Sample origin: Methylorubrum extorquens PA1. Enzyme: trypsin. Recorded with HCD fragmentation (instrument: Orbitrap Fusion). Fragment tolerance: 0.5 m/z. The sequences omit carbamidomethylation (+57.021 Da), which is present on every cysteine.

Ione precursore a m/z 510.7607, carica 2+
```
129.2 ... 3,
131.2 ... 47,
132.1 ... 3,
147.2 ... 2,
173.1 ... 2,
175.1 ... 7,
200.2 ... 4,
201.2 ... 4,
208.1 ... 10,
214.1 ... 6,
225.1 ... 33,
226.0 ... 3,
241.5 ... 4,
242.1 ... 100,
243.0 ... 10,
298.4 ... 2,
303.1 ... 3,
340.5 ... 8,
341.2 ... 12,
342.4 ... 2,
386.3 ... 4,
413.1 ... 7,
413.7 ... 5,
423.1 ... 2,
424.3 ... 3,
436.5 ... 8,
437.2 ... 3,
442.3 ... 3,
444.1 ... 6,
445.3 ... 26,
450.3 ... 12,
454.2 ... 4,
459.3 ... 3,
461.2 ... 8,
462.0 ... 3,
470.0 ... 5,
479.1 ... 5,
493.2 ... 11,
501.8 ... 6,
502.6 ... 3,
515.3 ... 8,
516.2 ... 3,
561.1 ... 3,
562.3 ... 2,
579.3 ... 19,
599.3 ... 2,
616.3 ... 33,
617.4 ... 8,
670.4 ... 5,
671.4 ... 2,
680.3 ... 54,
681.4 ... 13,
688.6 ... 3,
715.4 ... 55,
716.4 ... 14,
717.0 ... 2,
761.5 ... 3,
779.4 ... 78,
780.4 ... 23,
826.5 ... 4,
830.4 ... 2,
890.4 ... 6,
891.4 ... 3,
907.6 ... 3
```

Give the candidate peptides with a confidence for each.
LQVTEM[Oxidation]QR
Chance of being right: 0.99

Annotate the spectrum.
y1	175.1
y2	303.1
y3	450.3
y4	579.3
y5	680.3
y6	779.4
y7^2	454.2
b2	242.1
b3	341.2
b4	442.3
y6-18	761.5
y7-17	890.4
y7-18^2	445.3
b2-17	225.1
b4-18	424.3
a2	214.1
y5 M+1	681.4
y6 M+1	780.4
y7-17 M+1	891.4

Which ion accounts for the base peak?
m/z 242.1 is identified as b2, representing the first 2 residues (LQ), charge 1+.

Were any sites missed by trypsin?
No.

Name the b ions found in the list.
b2, b3 and b4.

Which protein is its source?
Phasin family protein (KEC54_12570, A0AAX3WL84), residues 217 to 224 (shared; other genes: 2).